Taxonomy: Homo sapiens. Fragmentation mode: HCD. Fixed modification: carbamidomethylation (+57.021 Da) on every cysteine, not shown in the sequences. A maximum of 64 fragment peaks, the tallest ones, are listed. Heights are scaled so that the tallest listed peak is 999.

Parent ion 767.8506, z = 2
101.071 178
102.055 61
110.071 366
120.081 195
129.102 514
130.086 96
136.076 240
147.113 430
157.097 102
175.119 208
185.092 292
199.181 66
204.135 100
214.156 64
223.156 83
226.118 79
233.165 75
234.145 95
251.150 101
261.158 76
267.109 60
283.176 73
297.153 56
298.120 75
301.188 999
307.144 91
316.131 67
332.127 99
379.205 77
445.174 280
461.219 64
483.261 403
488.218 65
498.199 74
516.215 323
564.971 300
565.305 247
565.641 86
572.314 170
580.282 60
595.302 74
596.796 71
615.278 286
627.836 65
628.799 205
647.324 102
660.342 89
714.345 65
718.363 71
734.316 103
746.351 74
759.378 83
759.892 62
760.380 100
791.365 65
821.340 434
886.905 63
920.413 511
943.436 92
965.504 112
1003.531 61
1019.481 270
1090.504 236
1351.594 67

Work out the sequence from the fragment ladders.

Precursor m/z 767.8506 at 2+ works out to 1533.687 Da neutral mass.

y series, read from the C-terminus, beginning at water plus a proton (19.018):
y1 147.113: +128.095 = K
y2 204.135: +57.022 = G
y3 301.188: +97.053 = P
y4 461.219: +160.031 = C(+57.02)
y 734.316: +273.097 = a gap that could be C(+57.02) + L/I, or S + W
y 821.340: +87.024 = S
y 920.413: +99.073 = V
y 1019.481: +99.068 = V
y 1090.504: +71.023 = A
Remainder from the last y ion to MH+: 444.19 = an unread stretch

b series, read from the N-terminus, starting from a proton (1.007):
b2 185.092: +184.085 = a gap that could be P + S
b3 316.131: +131.039 = M
b4 445.174: +129.043 = E
b5 516.215: +71.041 = A
b6 615.278: +99.063 = V
b7 714.345: +99.067 = V

So far the sequence reads (184.085 Da)MEAVVS(273.097 Da)CPGK, with masses in place of the unread parts.

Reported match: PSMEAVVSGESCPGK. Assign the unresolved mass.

184.085 Da is PS, whose residues add up to 184.085.
273.097 Da is GES, whose residues add up to 273.096.
Peptide mass: 1533.680 Da (calculated).

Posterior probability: 0.99
Annotated peaks:
147.11	y1
204.14	y2
301.19	y3
461.22	y4
734.32	y7
821.34	y8
920.41	y9
1019.48	y10
1090.50	y11
185.09	b2
316.13	b3
445.17	b4
516.22	b5
615.28	b6
714.35	b7
129.10	y1-H2O
130.09	y1-NH3
283.18	y3-H2O
298.12	b3-H2O
498.20	b5-H2O
157.10	a2
488.22	a5
332.13	internal MEA
102.06	Imm-E